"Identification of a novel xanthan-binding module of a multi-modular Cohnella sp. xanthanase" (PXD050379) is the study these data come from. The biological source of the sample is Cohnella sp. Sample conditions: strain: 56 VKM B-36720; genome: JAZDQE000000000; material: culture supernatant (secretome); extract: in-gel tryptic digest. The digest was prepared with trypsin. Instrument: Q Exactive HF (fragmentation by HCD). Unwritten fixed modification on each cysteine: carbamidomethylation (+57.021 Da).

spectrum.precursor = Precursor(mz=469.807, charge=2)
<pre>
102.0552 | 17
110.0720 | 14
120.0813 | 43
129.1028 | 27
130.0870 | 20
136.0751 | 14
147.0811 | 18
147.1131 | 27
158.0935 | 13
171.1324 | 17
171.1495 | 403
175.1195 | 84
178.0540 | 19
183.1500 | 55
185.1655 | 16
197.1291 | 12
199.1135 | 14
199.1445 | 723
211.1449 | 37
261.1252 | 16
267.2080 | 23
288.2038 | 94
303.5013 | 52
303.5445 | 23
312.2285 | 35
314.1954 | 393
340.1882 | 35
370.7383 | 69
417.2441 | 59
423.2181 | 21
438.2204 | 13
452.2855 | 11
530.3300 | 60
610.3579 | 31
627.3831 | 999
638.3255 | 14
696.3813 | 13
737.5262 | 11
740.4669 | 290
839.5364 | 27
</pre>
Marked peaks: y1 +R at 175.1195; y2 +L at 288.2038; y3 +E at 417.2441; y4 +I at 530.3300; y5 +P at 627.3831; y5 2+ at 314.1954; y6 +I at 740.4669; y6 2+ at 370.7383; y7 +V at 839.5364; b2 +VV at 199.1445; b3 +I at 312.2285; y1-NH3 at 158.0935; y5-NH3 at 610.3579; a2 at 171.1495; internal IP-CO at 183.1500; internal IP at 211.1449; internal PIE at 340.1882; E immonium at 102.0552
Candidate sequences:
1) VVIPIELR (confident, 99%)
Modifications: none | Monoisotopic mass: 937.5961 Da | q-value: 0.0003 | Precursor neutral mass: 937.599 Da | Order taken from the database: none